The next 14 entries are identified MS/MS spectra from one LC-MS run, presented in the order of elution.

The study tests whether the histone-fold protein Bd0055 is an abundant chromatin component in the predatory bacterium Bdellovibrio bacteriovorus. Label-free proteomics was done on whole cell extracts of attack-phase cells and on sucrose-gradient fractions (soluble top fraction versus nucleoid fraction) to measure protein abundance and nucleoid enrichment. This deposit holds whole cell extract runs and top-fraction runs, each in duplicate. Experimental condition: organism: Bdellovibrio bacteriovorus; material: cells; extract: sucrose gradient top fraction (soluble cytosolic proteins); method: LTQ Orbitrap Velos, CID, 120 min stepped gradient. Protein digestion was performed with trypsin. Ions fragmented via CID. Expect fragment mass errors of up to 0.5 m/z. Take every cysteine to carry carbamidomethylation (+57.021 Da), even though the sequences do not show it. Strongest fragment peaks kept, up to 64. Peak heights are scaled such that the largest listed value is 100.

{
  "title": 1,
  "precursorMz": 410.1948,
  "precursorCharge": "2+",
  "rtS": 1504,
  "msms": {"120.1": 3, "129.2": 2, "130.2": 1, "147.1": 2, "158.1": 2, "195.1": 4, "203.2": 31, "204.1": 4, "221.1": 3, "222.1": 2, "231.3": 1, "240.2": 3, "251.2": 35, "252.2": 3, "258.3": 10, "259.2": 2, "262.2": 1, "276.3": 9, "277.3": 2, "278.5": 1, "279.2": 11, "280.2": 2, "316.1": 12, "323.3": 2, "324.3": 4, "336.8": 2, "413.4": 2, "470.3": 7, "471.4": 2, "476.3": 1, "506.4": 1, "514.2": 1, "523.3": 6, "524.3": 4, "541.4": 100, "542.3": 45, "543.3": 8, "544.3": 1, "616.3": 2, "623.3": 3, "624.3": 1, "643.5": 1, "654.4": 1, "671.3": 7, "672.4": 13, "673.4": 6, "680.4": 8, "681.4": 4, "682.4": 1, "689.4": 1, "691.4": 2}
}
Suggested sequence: FMAEHGK (99%)
Theoretical neutral mass: 818.3745 Da
Observed mass: 818.375 Da
Fragment assignments: 470.3 (y4) | 541.4 (y5) | 672.4 (y6) | 336.8 (y6^2+) | 279.2 (b2) | 129.2 (y1-H2O) | 323.3 (y3-H2O) | 324.3 (y3-NH3) | 523.3 (y5-H2O) | 251.2 (a2) | 471.4 (y4 isotope) | 542.3 (y5 isotope)

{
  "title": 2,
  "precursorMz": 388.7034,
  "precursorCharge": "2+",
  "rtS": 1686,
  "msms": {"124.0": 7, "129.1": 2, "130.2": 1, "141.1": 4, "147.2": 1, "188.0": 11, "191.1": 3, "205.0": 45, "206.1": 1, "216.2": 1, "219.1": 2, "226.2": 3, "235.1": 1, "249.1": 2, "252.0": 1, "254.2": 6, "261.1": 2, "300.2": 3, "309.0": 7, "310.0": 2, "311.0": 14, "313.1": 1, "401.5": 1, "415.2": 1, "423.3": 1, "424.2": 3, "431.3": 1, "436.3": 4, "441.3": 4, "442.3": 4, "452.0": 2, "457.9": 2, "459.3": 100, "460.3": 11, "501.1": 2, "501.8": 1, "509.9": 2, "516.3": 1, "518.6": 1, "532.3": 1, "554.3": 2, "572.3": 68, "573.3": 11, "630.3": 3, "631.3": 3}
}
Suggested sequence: GM(+15.99)LPTNK (98%)
Theoretical neutral mass: 775.3898 Da
Observed mass: 775.392 Da
Fragment assignments: 261.1 (y2) | 459.3 (y4) | 572.3 (y5) | 205.0 (b2) | 630.3 (b6) | 441.3 (y4-H2O) | 554.3 (y5-H2O) | 188.0 (b2-NH3) | 300.2 (b3-H2O) | 460.3 (y4 isotope) | 573.3 (y5 isotope)

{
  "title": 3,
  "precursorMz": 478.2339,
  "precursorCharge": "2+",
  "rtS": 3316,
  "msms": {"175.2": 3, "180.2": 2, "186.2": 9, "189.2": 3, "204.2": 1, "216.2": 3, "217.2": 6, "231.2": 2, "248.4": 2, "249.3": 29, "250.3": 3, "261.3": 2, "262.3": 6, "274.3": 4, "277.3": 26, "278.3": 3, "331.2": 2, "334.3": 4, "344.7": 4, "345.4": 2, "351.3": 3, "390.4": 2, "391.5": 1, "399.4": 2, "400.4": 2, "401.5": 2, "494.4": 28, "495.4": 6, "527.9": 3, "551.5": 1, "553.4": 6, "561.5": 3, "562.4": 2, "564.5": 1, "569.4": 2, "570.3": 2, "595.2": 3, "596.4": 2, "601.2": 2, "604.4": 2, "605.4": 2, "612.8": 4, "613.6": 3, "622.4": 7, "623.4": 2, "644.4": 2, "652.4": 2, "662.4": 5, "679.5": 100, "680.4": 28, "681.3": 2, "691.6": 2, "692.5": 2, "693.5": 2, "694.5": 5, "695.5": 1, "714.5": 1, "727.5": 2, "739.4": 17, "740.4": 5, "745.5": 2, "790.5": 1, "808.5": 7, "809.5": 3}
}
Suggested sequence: FEGQGYVR (98%)
Theoretical neutral mass: 954.4559 Da
Observed mass: 954.453 Da
Fragment assignments: 175.2 (y1) | 274.3 (y2) | 494.4 (y4) | 622.4 (y5) | 679.5 (y6) | 808.5 (y7) | 277.3 (b2) | 334.3 (b3) | 662.4 (y6-NH3) | 249.3 (a2) | 495.4 (y4 isotope) | 623.4 (y5 isotope) | 680.4 (y6 isotope) | 809.5 (y7 isotope)

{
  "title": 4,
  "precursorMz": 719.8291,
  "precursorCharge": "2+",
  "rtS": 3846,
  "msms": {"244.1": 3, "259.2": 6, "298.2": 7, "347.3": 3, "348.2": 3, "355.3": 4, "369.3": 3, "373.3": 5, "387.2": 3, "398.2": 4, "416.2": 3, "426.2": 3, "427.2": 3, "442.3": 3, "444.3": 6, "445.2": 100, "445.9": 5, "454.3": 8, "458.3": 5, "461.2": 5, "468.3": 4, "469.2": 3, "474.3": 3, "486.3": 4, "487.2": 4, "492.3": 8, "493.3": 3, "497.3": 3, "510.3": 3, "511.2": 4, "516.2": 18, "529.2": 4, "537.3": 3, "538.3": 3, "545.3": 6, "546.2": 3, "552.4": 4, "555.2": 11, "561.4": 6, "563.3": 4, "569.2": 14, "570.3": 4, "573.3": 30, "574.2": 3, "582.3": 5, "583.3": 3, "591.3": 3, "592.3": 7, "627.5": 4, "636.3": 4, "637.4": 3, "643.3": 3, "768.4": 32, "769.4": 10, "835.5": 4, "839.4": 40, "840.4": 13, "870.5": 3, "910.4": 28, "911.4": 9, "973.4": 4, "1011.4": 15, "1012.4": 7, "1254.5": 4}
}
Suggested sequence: IADQTAAAQDCFK (90%)
Theoretical neutral mass: 1437.6558 Da
Observed mass: 1437.644 Da
Fragment assignments: 454.3 (y3) | 569.2 (y4) | 768.4 (y6) | 839.4 (y7) | 910.4 (y8) | 1011.4 (y9) | 1254.5 (y11) | 529.2 (b5) | 870.5 (b9) | 511.2 (b5-H2O) | 582.3 (b6-H2O) | 643.3 (a7) | 769.4 (y6 isotope) | 840.4 (y7 isotope) | 911.4 (y8 isotope) | 1012.4 (y9 isotope)

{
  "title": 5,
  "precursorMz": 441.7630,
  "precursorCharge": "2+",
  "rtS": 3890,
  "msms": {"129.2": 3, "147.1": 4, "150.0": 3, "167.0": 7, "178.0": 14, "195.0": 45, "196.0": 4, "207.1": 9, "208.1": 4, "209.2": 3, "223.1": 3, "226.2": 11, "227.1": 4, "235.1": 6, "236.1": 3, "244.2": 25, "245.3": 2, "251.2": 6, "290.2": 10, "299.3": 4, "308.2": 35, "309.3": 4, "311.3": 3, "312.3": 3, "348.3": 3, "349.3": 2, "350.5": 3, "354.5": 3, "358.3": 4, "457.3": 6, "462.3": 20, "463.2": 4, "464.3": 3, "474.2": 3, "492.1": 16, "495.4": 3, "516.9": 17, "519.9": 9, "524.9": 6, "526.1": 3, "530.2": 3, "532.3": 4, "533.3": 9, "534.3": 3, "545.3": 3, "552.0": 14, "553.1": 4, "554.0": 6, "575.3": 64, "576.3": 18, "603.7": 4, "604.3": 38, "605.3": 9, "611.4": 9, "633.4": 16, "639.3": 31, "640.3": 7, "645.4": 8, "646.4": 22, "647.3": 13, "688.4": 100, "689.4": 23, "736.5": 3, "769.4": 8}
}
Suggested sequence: GHLLAFPK (99%)
Theoretical neutral mass: 881.5123 Da
Observed mass: 881.511 Da
Fragment assignments: 147.1 (y1) | 244.2 (y2) | 462.3 (y4) | 575.3 (y5) | 688.4 (y6) | 195.0 (b2) | 308.2 (b3) | 492.1 (b5) | 639.3 (b6) | 736.5 (b7) | 226.2 (y2-H2O) | 290.2 (b3-H2O) | 474.2 (b5-H2O) | 167.0 (a2) | 463.2 (y4 isotope) | 576.3 (y5 isotope) | 640.3 (b6 isotope) | 689.4 (y6 isotope)

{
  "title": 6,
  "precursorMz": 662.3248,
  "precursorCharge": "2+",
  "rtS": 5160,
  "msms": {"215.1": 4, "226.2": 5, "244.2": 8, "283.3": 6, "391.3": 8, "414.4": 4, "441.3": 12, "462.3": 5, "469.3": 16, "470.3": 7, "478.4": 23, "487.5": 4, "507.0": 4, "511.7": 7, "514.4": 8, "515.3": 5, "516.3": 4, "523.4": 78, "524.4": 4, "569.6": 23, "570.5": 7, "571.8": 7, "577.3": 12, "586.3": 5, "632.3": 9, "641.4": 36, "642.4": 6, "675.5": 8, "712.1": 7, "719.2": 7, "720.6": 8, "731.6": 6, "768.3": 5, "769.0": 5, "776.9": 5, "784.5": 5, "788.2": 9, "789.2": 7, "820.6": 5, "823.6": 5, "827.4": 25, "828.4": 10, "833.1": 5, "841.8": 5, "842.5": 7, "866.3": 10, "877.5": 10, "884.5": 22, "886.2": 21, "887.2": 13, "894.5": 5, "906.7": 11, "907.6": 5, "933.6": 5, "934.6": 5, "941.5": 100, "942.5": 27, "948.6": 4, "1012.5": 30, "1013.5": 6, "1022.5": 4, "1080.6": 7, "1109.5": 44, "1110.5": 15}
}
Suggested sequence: TLPAGGWYSM(+15.99)PK (99%)
Theoretical neutral mass: 1322.6329 Da
Observed mass: 1322.635 Da
Fragment assignments: 244.2 (y2) | 391.3 (y3) | 478.4 (y4) | 641.4 (y5) | 827.4 (y6) | 414.4 (y6^2+) | 884.5 (y7) | 941.5 (y8) | 1012.5 (y9) | 1109.5 (y10) | 215.1 (b2) | 933.6 (b9) | 1080.6 (b10) | 226.2 (y2-H2O) | 866.3 (y7-H2O) | 469.3 (a6) | 642.4 (y5 isotope) | 942.5 (y8 isotope) | 1013.5 (y9 isotope) | 1110.5 (y10 isotope)

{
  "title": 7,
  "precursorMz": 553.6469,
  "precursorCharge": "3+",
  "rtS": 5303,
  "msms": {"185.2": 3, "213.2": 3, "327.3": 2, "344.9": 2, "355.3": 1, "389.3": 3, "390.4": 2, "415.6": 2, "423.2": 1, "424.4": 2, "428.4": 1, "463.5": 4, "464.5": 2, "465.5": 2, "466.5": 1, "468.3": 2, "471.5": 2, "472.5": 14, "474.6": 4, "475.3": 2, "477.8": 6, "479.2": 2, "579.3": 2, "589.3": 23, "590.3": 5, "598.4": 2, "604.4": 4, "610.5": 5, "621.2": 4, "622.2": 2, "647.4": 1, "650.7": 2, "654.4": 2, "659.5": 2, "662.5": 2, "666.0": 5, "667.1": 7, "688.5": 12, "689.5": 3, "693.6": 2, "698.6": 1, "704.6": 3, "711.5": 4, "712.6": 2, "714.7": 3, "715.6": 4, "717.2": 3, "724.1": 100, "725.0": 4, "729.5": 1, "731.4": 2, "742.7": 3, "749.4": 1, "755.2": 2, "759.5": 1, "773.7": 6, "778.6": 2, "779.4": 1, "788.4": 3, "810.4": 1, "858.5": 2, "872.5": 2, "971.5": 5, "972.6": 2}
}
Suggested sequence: LVNLRDPYVSINQK (99%)
Theoretical neutral mass: 1657.9152 Da
Observed mass: 1657.919 Da
Fragment assignments: 389.3 (y3) | 589.3 (y5) | 688.5 (y6) | 344.9 (y6^2+) | 610.5 (y10^2+) | 667.1 (y11^2+) | 724.1 (y12^2+) | 773.7 (y13^2+) | 213.2 (b2) | 711.5 (b6) | 971.5 (b8) | 185.2 (a2) | 590.3 (y5 isotope) | 689.5 (y6 isotope) | 712.6 (b6 isotope) | 972.6 (b8 isotope)

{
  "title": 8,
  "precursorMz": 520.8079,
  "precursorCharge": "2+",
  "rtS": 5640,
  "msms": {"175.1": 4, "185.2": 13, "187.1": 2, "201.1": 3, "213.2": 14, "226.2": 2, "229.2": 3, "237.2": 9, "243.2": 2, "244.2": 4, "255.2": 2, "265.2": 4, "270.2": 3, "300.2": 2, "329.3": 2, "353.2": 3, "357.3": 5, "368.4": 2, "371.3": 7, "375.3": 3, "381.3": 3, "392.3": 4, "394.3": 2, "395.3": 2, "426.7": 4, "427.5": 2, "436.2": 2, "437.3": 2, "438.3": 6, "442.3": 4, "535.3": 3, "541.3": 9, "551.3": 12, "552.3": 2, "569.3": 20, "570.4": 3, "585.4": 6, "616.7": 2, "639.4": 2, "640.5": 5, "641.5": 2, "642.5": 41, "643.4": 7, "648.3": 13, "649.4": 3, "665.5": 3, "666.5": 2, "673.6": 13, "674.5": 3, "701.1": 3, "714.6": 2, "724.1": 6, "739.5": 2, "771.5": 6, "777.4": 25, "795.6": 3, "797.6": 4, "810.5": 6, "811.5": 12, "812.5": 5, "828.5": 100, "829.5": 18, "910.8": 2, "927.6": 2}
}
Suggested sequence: LVGEGLPSLR (99%)
Theoretical neutral mass: 1039.6026 Da
Observed mass: 1039.601 Da
Fragment assignments: 175.1 (y1) | 375.3 (y3) | 585.4 (y5) | 642.5 (y6) | 771.5 (y7) | 828.5 (y8) | 927.6 (y9) | 213.2 (b2) | 569.3 (b6) | 357.3 (y3-H2O) | 810.5 (y8-H2O) | 811.5 (y8-NH3) | 381.3 (b4-H2O) | 438.3 (b5-H2O) | 551.3 (b6-H2O) | 648.3 (b7-H2O) | 185.2 (a2) | 371.3 (a4) | 541.3 (a6) | 552.3 (b6-H2O isotope) | 570.4 (b6 isotope) | 643.4 (y6 isotope) | 649.4 (b7-H2O isotope) | 812.5 (y8-NH3 isotope) | 829.5 (y8 isotope)

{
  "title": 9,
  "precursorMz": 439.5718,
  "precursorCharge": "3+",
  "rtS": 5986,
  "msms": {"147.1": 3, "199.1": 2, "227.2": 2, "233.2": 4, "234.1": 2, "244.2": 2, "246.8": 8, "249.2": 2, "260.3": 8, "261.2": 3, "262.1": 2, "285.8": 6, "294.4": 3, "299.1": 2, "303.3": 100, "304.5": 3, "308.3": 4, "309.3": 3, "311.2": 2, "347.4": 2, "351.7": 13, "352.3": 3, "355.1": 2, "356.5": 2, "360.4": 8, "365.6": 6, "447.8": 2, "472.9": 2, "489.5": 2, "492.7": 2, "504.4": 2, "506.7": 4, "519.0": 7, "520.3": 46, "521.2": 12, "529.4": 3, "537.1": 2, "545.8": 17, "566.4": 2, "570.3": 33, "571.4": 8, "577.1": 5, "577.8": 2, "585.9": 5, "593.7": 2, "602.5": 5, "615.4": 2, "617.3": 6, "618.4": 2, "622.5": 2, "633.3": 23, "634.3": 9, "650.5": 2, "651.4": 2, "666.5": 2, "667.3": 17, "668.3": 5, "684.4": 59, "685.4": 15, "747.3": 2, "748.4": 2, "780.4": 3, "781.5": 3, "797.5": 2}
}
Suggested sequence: SREFINFYLK (99%)
Theoretical neutral mass: 1315.6925 Da
Observed mass: 1315.694 Da
Fragment assignments: 147.1 (y1) | 260.3 (y2) | 570.3 (y4) | 684.4 (y5) | 797.5 (y6) | 520.3 (b4) | 633.3 (b5) | 747.3 (b6) | 585.9 (b9^2+) | 667.3 (y5-NH3) | 521.2 (b4 isotope) | 571.4 (y4 isotope) | 634.3 (b5 isotope) | 668.3 (y5-NH3 isotope) | 685.4 (y5 isotope)

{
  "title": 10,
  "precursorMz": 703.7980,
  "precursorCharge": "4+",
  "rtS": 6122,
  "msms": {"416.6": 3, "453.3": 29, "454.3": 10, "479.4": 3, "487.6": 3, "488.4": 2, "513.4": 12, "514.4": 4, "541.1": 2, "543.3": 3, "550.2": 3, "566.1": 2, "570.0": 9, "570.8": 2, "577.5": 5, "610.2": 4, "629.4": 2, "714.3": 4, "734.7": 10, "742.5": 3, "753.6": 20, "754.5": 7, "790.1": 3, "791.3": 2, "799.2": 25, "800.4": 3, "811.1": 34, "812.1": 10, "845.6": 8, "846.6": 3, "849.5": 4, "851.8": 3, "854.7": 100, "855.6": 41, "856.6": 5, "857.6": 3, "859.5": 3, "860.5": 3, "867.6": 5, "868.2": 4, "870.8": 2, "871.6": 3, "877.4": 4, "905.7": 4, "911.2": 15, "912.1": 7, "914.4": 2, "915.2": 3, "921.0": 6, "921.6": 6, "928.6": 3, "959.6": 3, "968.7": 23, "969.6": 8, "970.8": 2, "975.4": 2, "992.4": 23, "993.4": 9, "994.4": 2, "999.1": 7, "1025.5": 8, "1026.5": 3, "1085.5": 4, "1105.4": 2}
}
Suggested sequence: SPQDDNGYDISDYQDIHHEFGTMK (90%)
Theoretical neutral mass: 2811.1719 Da
Observed mass: 2811.163 Da
Fragment assignments: 849.5 (y7) | 753.6 (y12^2+) | 811.1 (y13^2+) | 854.7 (y14^2+) | 570.0 (y14^3+) | 911.2 (y15^2+) | 968.7 (y16^2+) | 543.3 (b5) | 714.3 (b7) | 877.4 (b8) | 992.4 (b9) | 1105.4 (b10) | 993.4 (b9 isotope)

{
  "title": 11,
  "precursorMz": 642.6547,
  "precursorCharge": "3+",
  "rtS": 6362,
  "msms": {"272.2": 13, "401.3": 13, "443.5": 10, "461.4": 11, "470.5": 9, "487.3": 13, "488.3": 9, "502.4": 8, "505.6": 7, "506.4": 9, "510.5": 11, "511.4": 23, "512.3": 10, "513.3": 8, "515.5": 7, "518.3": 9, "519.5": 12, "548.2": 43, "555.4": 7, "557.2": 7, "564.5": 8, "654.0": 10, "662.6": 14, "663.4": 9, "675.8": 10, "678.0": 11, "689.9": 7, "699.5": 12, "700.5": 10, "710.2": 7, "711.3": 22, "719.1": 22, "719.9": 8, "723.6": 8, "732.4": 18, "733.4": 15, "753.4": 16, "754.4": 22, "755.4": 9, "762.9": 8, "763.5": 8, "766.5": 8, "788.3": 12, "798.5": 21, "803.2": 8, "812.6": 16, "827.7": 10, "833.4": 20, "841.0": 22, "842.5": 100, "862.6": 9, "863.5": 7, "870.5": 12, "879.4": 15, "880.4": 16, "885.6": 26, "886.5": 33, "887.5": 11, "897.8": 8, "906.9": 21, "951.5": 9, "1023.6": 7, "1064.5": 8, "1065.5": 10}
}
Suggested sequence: IESGKLELEESYFEPR (99%)
Theoretical neutral mass: 1924.9418 Da
Observed mass: 1924.942 Da
Fragment assignments: 272.2 (y2) | 401.3 (y3) | 548.2 (y4) | 711.3 (y5) | 798.5 (y6) | 842.5 (y14^2+) | 906.9 (y15^2+) | 515.5 (b5) | 870.5 (b8) | 689.9 (b12^2+) | 763.5 (b13^2+) | 754.4 (b13-H2O^2+) | 487.3 (a5)

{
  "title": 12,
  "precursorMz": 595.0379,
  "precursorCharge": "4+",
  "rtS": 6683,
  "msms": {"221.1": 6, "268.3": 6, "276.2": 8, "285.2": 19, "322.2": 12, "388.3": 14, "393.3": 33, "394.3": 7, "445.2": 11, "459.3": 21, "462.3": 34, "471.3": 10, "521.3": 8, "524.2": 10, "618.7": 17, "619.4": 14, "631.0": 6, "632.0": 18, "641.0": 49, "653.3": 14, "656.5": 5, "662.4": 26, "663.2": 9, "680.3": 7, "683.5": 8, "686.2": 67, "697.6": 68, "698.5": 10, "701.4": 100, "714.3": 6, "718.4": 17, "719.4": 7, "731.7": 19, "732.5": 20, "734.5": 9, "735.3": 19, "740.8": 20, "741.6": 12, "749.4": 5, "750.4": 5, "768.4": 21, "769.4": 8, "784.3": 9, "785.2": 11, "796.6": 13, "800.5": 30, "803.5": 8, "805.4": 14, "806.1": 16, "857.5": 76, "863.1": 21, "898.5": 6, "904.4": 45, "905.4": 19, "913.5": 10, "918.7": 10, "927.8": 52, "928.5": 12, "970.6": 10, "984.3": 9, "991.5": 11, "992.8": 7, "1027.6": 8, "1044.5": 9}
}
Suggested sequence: SDMTHARPALTVLSEDEMAFR (99%)
Theoretical neutral mass: 2376.1202 Da
Observed mass: 2376.122 Da
Fragment assignments: 322.2 (y2) | 393.3 (y3) | 524.2 (y4) | 653.3 (y5) | 768.4 (y6) | 984.3 (y8) | 741.6 (y13^2+) | 641.0 (b12^2+) | 697.6 (b13^2+) | 740.8 (b14^2+) | 805.4 (b15^2+) | 863.1 (b16^2+) | 927.8 (b17^2+) | 686.2 (b19^3+) | 735.3 (b20^3+) | 750.4 (y6-H2O) | 632.0 (b12-H2O^2+) | 796.6 (b15-H2O^2+) | 918.7 (b17-H2O^2+) | 394.3 (y3 isotope) | 769.4 (y6 isotope)

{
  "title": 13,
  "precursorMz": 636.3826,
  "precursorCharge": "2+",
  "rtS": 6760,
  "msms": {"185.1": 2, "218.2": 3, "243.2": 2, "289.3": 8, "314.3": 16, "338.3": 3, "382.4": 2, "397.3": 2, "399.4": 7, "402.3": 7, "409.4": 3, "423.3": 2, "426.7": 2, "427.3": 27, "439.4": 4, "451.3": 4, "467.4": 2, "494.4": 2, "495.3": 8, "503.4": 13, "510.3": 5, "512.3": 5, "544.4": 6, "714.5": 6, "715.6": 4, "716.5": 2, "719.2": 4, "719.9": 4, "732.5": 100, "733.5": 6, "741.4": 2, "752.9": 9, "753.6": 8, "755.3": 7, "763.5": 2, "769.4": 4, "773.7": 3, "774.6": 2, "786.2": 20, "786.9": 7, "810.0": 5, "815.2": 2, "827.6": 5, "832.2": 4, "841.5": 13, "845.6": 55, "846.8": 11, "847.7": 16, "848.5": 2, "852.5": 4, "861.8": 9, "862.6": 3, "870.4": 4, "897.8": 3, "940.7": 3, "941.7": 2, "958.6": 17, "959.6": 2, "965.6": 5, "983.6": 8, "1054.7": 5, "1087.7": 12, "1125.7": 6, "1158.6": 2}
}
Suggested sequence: LAELITQTLAAK (99%)
Theoretical neutral mass: 1270.7497 Da
Observed mass: 1270.751 Da
Fragment assignments: 218.2 (y2) | 289.3 (y3) | 402.3 (y4) | 503.4 (y5) | 732.5 (y7) | 845.6 (y8) | 423.3 (y8^2+) | 958.6 (y9) | 1087.7 (y10) | 544.4 (y10^2+) | 185.1 (b2) | 314.3 (b3) | 427.3 (b4) | 769.4 (b7) | 983.6 (b9) | 1054.7 (b10) | 1125.7 (b11) | 714.5 (y7-H2O) | 827.6 (y8-H2O) | 409.4 (b4-H2O) | 852.5 (b8-H2O) | 965.6 (b9-H2O) | 399.4 (a4) | 512.3 (a5) | 733.5 (y7 isotope) | 959.6 (y9 isotope)

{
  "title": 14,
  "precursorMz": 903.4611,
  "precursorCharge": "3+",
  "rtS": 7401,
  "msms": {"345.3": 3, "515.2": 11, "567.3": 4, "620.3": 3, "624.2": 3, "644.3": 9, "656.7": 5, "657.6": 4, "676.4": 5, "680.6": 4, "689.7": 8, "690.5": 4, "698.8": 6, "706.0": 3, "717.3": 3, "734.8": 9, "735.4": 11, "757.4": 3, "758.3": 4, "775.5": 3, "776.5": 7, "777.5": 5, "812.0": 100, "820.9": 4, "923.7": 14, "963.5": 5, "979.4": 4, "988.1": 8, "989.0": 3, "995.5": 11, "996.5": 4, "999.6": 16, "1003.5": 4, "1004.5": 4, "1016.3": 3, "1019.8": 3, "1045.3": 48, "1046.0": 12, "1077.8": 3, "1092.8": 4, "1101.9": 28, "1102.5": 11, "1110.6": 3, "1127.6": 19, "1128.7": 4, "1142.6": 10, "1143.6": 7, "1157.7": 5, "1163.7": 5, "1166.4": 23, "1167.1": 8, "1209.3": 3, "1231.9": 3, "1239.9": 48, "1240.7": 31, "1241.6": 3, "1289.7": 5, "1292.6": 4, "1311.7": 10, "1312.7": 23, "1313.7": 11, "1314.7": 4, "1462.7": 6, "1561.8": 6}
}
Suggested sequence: TEFEINEYLTRPYYISLQTEAK (90%)
Theoretical neutral mass: 2707.3381 Da
Observed mass: 2707.361 Da
Fragment assignments: 345.3 (y6^2+) | 776.5 (y7) | 1312.7 (y11) | 923.7 (y15^2+) | 988.1 (y16^2+) | 1045.3 (y17^2+) | 1101.9 (y18^2+) | 1166.4 (y19^2+) | 1239.9 (y20^2+) | 620.3 (b5) | 717.3 (b6-NH3) | 1313.7 (y11 isotope)